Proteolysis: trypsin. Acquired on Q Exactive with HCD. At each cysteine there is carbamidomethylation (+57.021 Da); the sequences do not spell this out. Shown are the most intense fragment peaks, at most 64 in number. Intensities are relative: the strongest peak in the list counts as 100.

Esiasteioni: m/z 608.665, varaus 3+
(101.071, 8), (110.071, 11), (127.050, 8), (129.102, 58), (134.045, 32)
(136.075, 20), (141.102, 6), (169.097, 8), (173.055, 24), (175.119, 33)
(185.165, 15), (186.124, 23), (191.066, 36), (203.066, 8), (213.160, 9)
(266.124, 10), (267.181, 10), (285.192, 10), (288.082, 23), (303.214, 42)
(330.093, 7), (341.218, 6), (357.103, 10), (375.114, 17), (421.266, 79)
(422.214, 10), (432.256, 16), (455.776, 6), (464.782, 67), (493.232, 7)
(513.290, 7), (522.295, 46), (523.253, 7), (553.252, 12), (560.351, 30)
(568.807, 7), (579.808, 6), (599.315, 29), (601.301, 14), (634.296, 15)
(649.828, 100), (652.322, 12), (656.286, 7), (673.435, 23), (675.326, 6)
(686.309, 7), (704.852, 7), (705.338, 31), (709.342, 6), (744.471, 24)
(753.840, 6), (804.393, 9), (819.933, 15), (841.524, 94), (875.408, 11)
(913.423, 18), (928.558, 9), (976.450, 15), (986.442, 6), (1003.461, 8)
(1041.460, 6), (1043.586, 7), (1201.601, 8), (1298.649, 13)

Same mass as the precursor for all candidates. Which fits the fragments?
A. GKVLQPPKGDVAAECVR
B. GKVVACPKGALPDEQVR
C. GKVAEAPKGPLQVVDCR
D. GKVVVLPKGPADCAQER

Option: A; peptide: GKVLQPPKGDVAAECVR. Matching b and y ions: 11 for A, 4 for B, 4 for C and 4 for D.

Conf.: 99%
Fragment ions: 101.071 is immonium Q, 169.097 is b2-NH3, 175.119 is y1, 186.124 is b2, 267.181 is b3-H2O, 285.192 is b3, 341.218 is int VLQ, 601.301 is y11^2+, 634.296 is y5, 649.828 is y12^2+, 704.852 is y13-H2O^2+, 705.338 is y6, 819.933 is y15^2+, 976.450 is y9, 1201.601 is y11, 1298.649 is y12